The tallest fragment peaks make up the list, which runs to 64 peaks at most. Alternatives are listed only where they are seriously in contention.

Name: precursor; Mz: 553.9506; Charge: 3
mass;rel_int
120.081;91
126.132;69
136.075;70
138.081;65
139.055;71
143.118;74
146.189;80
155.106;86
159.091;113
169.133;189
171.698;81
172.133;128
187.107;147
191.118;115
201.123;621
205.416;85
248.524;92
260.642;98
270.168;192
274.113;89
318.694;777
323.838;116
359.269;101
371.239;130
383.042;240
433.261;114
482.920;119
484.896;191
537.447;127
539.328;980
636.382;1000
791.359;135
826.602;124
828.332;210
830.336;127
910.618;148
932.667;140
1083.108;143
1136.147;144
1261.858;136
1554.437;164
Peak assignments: 371.239 -> y3 | 539.328 -> y5 | 270.168 -> y5^2 | 636.382 -> y6 | 318.694 -> y6^2 | 828.332 -> b6 | 201.123 -> a2 | 159.091 -> Imm-W
Proposed sequence: DIWHM(+15.99)EPVPPAPVR
How sure: fairly confident
Alternatives: n/a
Modified residues: oxidation on M5; Molecular formula: C76H114N20O20S; Backbone bonds with an ion: 4 of 13; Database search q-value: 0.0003; Order taken from the database: D1-E6, P7-V8, P10-A11, P12-R14

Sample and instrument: The biological material was derived from Candidatus Thiodictyon syntrophicum str. Cad16. Recorded for this sample: strain: Cad16T; genome: GCA_002813775.1; material: cells from in situ dialysis bag culture; medium: autotrophic Pfennig's medium II; setting: Lake Cadagno chemocline, in situ. The protein sample was treated with trypsin for digestion. The mass spectrometer used was Q Exactive, with HCD as the fragmentation method.